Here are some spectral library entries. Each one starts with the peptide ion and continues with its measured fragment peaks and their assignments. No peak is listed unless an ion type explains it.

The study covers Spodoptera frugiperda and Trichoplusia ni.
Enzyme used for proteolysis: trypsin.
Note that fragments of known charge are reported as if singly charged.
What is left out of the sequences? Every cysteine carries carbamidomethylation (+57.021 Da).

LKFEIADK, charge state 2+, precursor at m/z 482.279
120.081, 4 immonium F
129.102, 92 y1-H2O+
130.086, 9 y1-NH3+
147.113, 18 y1+
242.186, 8 b2+
262.140, 12 y2+
277.119, 12 internal-FE
333.177, 15 y3+
389.255, 2 b3+
390.203, 6 internal-FEI
417.224, 7 y7-NH3++
446.259, 13 y4+
575.307, 14 y5+
722.372, 100 y6+
850.467, 34 y7+
Estimated confidence: very high

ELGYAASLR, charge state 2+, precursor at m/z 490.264
136.076, 36 immonium Y
158.093, 2 y1-NH3+
175.119, 9 y1+
193.098, 18 internal-GY-CO
215.139, 45 a2+
221.093, 5 internal-GY
225.123, 15 b2-H2O+
235.108, 2 internal-YA
243.134, 5 b2+
271.178, 3 y2-NH3+
282.146, 2 b3-H2O+
288.203, 3 y2+
292.129, 3 internal-GYA
300.156, 4 b3+
358.210, 3 y3-NH3+
375.236, 14 y3+
445.211, 6 b4-H2O+
446.272, 39 y4+
500.284, 2 y5-NH3+
516.248, 2 b5-H2O+
517.310, 80 y5+
680.375, 15 y6+
737.395, 100 y7+
Estimated confidence: very high

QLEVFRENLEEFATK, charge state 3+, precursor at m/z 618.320
120.081, 15 immonium F
129.102, 14 y1-H2O+
147.113, 19 y1+
214.155, 18 a2+
225.124, 10 b2-NH3+
248.161, 24 y2+
319.198, 11 y3+
354.166, 13 b3-NH3+
466.268, 12 y4+
595.314, 16 y5+
724.352, 17 y6+
999.486, 18 b8-NH3+
1111.589, 9 b9-H2O+
1240.635, 9 b10-H2O+
1369.676, 50 b11-H2O+
1383.698, 57 y11+
1482.764, 48 y12+
1516.744, 22 b12-H2O+
1611.805, 100 y13+
Estimated confidence: very high